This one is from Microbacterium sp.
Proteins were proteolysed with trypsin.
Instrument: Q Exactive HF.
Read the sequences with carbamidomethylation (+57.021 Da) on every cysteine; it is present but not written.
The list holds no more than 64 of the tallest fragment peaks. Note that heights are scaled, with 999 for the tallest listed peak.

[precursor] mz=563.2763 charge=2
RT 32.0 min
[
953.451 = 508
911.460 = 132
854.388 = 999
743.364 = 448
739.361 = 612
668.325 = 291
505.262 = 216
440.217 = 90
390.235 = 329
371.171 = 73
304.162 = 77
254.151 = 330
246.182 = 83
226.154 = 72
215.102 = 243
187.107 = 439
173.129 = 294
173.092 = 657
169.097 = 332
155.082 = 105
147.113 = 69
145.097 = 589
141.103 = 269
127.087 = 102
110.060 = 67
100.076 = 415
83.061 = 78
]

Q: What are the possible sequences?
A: ATVDAYDGSVK - 99%

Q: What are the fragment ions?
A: 147.113 (y1); 246.182 (y2); 390.235 (y4); 505.262 (y5); 668.325 (y6); 739.361 (y7); 854.388 (y8); 953.451 (y9); 173.092 (b2); 155.082 (b2-H2O); 254.151 (b3-H2O); 440.217 (b5-H2O); 145.097 (a2); 169.097 (internal-SV-H2O); 187.107 (internal-SV); 215.102 (internal-VD)

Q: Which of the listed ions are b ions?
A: b2.

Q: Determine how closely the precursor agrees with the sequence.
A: We calculate m/z 563.2748, so the error is +2.7 ppm.